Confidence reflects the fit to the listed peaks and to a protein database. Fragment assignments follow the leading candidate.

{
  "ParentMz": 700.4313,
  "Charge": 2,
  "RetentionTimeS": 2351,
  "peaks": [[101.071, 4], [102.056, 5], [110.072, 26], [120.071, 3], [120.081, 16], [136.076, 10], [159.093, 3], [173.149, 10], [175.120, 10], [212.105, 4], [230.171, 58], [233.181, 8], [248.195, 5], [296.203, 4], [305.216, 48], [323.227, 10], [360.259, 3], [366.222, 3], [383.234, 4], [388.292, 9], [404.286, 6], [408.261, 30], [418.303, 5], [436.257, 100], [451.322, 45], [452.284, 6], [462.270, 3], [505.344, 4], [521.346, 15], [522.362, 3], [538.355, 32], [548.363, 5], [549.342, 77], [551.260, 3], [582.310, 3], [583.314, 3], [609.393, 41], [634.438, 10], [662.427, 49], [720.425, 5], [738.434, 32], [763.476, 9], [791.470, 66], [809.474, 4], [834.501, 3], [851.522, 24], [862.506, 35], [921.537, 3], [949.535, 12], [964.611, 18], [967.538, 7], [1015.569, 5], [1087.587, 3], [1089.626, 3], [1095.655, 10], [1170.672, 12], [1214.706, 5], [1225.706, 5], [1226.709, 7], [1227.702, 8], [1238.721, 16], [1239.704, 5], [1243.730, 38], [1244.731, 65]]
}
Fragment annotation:
* 451.32 = y1 +K(+304.21)
* 538.36 = y2 +S
* 609.39 = y3 +A
* 738.43 = y4 +E
* 851.52 = y5 +L
* 964.61 = y6 +L
* 436.26 = b1 +(+304.21)-M
* 549.34 = b2 +L
* 662.43 = b3 +L
* 791.47 = b4 +E
* 862.51 = b5 +A
* 949.54 = b6 +S
* 720.43 = y4-H2O
* 834.50 = y5-NH3
* 408.26 = a1
* 521.35 = a2
* 634.44 = a3
* 763.48 = a4
* 102.06 = Imm-E
* 305.22 = tag ion
Rank 1: (+304.21)-MLLEASK(+304.21) [90%]; (+304.21)-MILEASK(+304.21) [5%]
The sequence fits with Ile and with Leu.
Modified residues: a TMTpro tag on the N-terminus and a TMTpro tag on K7
Elemental formula: C50[13C]14H112N10[15N]4O17S
Mass error: +5.6 ppm
Order not shown by the fragments: none

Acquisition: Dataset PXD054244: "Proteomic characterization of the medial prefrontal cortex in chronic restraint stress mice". In terms of species, the sample is from Mus musculus. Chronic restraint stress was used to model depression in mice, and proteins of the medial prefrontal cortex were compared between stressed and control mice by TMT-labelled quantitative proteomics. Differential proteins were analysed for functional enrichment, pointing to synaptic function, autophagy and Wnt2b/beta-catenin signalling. Recorded for this sample: material: medial prefrontal cortex. For digestion, trypsin was used. Measurements were performed with Orbitrap Fusion Lumos as the instrument.